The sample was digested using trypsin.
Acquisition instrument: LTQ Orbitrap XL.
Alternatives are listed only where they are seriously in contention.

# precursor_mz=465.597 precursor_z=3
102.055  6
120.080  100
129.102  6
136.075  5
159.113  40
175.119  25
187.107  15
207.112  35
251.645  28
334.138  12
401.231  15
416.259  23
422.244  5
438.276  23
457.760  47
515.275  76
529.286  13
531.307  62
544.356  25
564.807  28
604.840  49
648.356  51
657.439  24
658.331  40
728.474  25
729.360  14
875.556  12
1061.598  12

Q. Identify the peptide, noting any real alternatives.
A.
#1 VSFGEFALKAVAR, confident

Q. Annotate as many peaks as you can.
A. [(175.119, "y1"), (416.259, "y4"), (544.356, "y5"), (657.439, "y6"), (728.474, "y7"), (438.276, "y8++"), (1061.598, "y10"), (531.307, "y10++"), (604.840, "y11++"), (648.356, "y12++"), (187.107, "b2"), (159.113, "a2"), (334.138, "int FGE"), (102.055, "immonium E"), (120.080, "immonium F")]